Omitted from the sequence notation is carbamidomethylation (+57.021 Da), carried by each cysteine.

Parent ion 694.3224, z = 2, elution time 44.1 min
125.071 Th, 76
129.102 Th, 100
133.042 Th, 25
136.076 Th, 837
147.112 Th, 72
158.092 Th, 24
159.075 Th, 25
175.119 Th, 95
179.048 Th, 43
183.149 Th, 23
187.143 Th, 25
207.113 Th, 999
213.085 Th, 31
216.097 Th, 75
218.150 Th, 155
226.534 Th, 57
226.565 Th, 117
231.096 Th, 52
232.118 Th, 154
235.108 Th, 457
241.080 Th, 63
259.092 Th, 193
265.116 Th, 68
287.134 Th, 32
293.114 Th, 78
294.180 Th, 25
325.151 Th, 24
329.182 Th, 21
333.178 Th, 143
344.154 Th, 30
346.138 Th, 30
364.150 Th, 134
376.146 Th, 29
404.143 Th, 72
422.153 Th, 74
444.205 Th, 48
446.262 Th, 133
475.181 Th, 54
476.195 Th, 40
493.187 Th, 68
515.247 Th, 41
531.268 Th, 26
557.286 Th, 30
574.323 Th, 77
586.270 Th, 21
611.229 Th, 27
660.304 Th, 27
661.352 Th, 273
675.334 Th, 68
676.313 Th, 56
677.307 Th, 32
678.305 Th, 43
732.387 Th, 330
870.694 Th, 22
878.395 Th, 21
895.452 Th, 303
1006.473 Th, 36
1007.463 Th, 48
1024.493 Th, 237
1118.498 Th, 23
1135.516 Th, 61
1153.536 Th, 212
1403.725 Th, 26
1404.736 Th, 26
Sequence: AYEEYASQLDAK
How sure: 99%
Modifications: none
Chemical formula: C61H90N14O23
Monoisotopic mass: 1386.6303 Da
Error: -0.1 ppm
Bonds covered: 10 of 11
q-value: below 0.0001
Observed mass: 1386.630 Da
Residues the ladder does not order: A1-Y2
Peak identities:
125.071 Th, 76 (?)
129.102 Th, 100 (y1-H2O)
133.042 Th, 25 (?)
136.076 Th, 837 (Imm-Y)
147.112 Th, 72 (y1)
158.092 Th, 24 (?)
159.075 Th, 25 (int(AS))
175.119 Th, 95 (?)
179.048 Th, 43 (?)
183.149 Th, 23 (?)
187.143 Th, 25 (?)
207.113 Th, 999 (a2)
213.085 Th, 31 (?)
216.097 Th, 75 (int(SQ))
218.150 Th, 155 (y2)
226.534 Th, 57 (?)
226.565 Th, 117 (?)
231.096 Th, 52 (int(EE-CO))
232.118 Th, 154 (?)
235.108 Th, 457 (b2)
241.080 Th, 63 (int(EE-H2O))
259.092 Th, 193 (int(EE))
265.116 Th, 68 (int(YE-CO))
287.134 Th, 32 (int(ASQ))
293.114 Th, 78 (int(YE))
294.180 Th, 25 (?)
325.151 Th, 24 (?)
329.182 Th, 21 (int(SQL))
333.178 Th, 143 (y3)
344.154 Th, 30 (?)
346.138 Th, 30 (b3-H2O)
364.150 Th, 134 (b3)
376.146 Th, 29 (?)
404.143 Th, 72 (int(YEE-H2O))
422.153 Th, 74 (int(YEE))
444.205 Th, 48 (int(SQLD))
446.262 Th, 133 (y4)
475.181 Th, 54 (b4-H2O)
476.195 Th, 40 (?)
493.187 Th, 68 (b4)
515.247 Th, 41 (?)
531.268 Th, 26 (?)
557.286 Th, 30 (?)
574.323 Th, 77 (y5)
586.270 Th, 21 (?)
611.229 Th, 27 (?)
660.304 Th, 27 (?)
661.352 Th, 273 (y6)
675.334 Th, 68 (?)
676.313 Th, 56 (?)
677.307 Th, 32 (?)
678.305 Th, 43 (?)
732.387 Th, 330 (y7)
870.694 Th, 22 (?)
878.395 Th, 21 (?)
895.452 Th, 303 (y8)
1006.473 Th, 36 (?)
1007.463 Th, 48 (y9-NH3)
1024.493 Th, 237 (y9)
1118.498 Th, 23 (?)
1135.516 Th, 61 (y10-H2O)
1153.536 Th, 212 (y10)
1403.725 Th, 26 (?)
1404.736 Th, 26 (?)

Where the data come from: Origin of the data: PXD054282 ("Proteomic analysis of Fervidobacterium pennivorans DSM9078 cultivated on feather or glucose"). Species: Fervidobacterium pennivorans DSM 9078. Recorded for this sample: strain: DSM 9078; genome: CP003260. Protein digestion was performed with trypsin. Run on Orbitrap Exploris 480.